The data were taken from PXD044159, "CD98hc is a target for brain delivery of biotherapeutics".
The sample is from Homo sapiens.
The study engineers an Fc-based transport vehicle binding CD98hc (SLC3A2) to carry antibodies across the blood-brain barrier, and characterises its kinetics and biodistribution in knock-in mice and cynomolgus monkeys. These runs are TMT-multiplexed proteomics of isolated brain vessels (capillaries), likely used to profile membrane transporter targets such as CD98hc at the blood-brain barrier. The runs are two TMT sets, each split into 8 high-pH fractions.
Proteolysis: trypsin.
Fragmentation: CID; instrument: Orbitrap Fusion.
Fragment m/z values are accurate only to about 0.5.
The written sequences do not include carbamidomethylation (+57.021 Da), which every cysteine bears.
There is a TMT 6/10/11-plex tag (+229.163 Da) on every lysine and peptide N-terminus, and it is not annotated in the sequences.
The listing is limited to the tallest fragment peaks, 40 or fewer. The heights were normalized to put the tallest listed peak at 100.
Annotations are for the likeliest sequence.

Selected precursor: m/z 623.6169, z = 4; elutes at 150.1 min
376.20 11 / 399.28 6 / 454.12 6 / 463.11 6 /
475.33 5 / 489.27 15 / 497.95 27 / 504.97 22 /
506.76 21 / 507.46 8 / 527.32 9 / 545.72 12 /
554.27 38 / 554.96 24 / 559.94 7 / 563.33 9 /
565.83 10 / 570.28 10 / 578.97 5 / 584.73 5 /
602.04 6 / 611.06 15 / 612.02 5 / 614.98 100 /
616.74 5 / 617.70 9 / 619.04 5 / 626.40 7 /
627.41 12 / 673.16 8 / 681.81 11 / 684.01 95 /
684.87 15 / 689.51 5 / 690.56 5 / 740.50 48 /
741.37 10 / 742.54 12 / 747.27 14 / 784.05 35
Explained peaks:
  376.20 y1
  475.33 y2
  504.97 y7^2
  527.32 b3
  554.27 b9-H2O^2
  563.33 b9^2
  565.83 y13^3
  570.28 y3-H2O or y8^2
  611.06 b10-H2O^2
  626.40 b4
  627.41 y9^2
  684.01 y10^2
  740.50 b5 or y11^2
  742.54 b12^2
  784.05 y12^2
Plausible peptides:
* ILAVNGQSIINMPHADIVK	0.99
Error: -0.5 ppm
From protein: Membrane-associated guanylate kinase, WW and PDZ domain-containing protein 2 (MAGI2, Q86UL8)
Location: 975-993
Species: Homo sapiens
Measured neutral mass: 2490.438 Da
Stretches of unproven order: I1-A3, N5-G6, S8-I9, N11-M12, P13-I17